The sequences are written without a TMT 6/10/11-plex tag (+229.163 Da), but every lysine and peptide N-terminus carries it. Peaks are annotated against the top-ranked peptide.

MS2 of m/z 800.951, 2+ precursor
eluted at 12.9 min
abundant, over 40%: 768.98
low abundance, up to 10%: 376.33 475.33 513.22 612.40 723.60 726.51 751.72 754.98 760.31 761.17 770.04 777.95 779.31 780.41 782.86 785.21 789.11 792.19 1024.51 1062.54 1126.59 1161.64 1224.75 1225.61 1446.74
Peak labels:
| m/z | ion |
|---|---|
| 376.33 | y(1) |
| 475.33 | y(2) |
| 612.40 | y(3) |
| 792.19 | p-H2O^2 |
| 1126.59 | b(8) |
| 1225.61 | b(9) |
Leading candidate: M(ox)AEAVQNHVK - 0.90
Molecular formula: C63[13C]8H119N17[15N]2O20S
Calculated monoisotopic mass: 1599.8809 Da
Matched intensity: 10%
Bonds covered: 3 of 9
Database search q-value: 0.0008
Protein match: Thioredoxin reductase 2, mitochondrial (TXNRD2, Q9NNW7)
Location: 128-137
Measured neutral mass: 1599.887 Da
Order taken from the database: M1-N7

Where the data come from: This sample is of Homo sapiens origin. The study examines which biological processes MYDGF regulates in lung cells, following its identification as a candidate regulator in EGFR wild-type lung adenocarcinoma. Cells from a normal lung fibroblast line, an EGFR wild-type and an EGFR-mutant adenocarcinoma line were treated with control or MYDGF siRNA and compared by TMT 6-plex proteomics. All six runs are strong cation exchange fractions of one pooled TMT mix. Digestion enzyme: trypsin. Data were collected with CID fragmentation on Orbitrap Fusion Lumos. Expect fragment mass errors of up to 0.5 m/z.